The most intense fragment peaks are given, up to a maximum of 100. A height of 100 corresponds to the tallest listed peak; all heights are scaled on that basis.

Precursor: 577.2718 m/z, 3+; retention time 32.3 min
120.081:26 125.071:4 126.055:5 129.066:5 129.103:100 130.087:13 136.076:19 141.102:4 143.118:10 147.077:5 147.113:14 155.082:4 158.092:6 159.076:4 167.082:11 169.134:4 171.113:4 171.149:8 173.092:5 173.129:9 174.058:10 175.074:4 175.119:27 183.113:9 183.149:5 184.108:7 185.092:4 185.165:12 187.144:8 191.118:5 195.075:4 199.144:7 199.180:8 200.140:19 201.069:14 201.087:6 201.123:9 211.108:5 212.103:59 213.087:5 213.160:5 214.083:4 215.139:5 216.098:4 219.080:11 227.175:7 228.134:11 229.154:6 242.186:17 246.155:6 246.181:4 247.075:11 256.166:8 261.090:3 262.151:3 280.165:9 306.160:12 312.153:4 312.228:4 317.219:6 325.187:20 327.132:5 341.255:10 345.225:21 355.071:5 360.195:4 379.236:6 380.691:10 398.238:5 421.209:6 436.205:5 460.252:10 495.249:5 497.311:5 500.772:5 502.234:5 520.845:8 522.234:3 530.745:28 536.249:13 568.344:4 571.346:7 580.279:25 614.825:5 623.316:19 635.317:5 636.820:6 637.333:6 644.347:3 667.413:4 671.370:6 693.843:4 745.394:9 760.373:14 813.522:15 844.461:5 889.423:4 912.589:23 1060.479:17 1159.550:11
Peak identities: y1+ +R = 175.12, y2+ +A = 246.16, y3+ +V = 345.23, y4+ +D = 460.25, y5+ +Y = 623.32, y6+ +H = 760.37, y6++ = 380.69, y7+ +E = 889.42, y8++ +N = 502.23, y9+ +G = 1060.48, y9++ = 530.75, y10+ +V = 1159.55, y10++ = 580.28, y11++ +I = 636.82, y12++ +N = 693.84, y13+++ +P = 495.25, b2+ +MD = 247.08, y1-NH3+ = 158.09, y7-H2O++ = 436.21, y9-NH3++ = 522.23, a2+ = 219.08, internal PNI = 325.19, internal DPN = 327.13, imm(Y) = 136.08
ID: MDPNIVGNEHYDVAR 99%
Chemical formula: C73H112N22O25S; Error: +2.7 ppm; Share of listed intensity explained: 29%; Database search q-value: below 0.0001; From protein: ATP synthase F(1) complex catalytic subunit beta, mitochondrial (Atp5f1b, P56480); Organism: Mus musculus; Specificity: one end was not made by the enzyme

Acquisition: Species of origin: Mus musculus. Conditions of this sample: material: kidney mitochondrial membranes; genotype: wild type; health: healthy; time: age 4-5 weeks. The peptides come from proteins digested with trypsin. For these measurements the instrument was Q Exactive HF and fragmentation was done by HCD.